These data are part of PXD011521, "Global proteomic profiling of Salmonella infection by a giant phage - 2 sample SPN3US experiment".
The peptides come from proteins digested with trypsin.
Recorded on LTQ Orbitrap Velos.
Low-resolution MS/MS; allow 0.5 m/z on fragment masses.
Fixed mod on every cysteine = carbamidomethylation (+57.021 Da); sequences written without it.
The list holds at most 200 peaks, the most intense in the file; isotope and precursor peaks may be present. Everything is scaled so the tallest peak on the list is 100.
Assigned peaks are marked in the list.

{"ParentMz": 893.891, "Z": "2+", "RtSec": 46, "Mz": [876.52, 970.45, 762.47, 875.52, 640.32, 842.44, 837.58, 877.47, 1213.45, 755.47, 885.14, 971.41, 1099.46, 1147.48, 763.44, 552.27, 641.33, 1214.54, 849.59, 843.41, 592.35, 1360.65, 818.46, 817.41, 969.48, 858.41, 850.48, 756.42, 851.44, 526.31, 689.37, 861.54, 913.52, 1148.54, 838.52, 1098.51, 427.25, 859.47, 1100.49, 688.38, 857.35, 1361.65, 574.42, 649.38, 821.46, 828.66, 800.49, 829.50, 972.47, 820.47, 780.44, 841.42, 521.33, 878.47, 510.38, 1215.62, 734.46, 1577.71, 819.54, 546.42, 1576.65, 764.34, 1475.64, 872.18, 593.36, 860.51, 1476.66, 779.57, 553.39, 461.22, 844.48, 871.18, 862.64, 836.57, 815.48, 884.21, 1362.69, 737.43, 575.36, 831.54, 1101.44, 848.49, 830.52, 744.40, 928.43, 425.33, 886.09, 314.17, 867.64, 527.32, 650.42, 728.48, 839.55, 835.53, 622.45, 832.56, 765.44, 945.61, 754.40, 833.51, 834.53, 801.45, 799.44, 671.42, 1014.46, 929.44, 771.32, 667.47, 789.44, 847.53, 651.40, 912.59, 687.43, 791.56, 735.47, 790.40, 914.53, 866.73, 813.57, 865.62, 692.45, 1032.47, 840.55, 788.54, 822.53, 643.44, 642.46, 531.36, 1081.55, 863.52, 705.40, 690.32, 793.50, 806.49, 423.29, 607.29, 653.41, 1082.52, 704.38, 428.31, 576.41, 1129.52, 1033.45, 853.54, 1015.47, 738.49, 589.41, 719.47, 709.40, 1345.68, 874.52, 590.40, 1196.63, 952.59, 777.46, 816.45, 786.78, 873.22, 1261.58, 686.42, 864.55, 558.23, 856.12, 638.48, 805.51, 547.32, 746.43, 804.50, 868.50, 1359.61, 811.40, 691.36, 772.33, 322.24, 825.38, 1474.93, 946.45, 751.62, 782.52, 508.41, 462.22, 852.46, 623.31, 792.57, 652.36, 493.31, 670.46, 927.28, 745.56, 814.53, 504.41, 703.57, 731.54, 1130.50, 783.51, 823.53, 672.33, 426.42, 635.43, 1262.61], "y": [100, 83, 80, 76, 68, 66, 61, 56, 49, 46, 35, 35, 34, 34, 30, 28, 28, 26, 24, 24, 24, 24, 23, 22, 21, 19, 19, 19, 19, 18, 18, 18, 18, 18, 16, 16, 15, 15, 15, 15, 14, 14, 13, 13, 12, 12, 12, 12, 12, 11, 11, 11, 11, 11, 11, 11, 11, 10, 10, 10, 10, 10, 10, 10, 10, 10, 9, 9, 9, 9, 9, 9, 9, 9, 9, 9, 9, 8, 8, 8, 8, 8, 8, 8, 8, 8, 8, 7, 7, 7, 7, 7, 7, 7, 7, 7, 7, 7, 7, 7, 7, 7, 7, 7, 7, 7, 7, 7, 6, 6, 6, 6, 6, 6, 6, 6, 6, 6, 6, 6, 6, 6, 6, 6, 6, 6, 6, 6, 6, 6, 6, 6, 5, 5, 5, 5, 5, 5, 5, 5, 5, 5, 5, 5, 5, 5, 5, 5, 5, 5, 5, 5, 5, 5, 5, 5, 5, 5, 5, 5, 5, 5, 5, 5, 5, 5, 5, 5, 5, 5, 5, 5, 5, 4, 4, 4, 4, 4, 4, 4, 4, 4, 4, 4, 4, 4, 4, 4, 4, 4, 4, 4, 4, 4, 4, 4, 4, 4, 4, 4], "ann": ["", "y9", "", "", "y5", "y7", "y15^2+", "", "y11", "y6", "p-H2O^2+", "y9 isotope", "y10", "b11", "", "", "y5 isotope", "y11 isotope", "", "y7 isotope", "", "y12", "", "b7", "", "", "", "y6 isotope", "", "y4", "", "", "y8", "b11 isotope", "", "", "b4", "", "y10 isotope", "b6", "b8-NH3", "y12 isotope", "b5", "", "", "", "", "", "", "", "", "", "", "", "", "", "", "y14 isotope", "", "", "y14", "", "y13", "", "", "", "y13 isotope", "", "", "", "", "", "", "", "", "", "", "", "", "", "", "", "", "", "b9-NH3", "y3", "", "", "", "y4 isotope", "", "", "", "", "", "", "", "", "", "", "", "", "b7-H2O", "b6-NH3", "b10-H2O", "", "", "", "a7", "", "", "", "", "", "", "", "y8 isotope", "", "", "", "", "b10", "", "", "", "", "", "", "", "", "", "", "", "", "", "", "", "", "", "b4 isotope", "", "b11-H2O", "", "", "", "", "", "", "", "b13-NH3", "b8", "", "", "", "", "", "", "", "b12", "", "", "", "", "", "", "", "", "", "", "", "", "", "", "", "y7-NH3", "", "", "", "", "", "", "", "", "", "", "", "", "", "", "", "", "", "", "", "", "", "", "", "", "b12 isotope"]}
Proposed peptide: LPTDFNEGASN[Deamidated]NTYSR [high]
Mods: deamidation on N11
Molecular formula: C75H111N21O30
Matched intensity: 38%
Cleavages seen: 13 of 15
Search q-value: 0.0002
Neutral mass: 1785.767 Da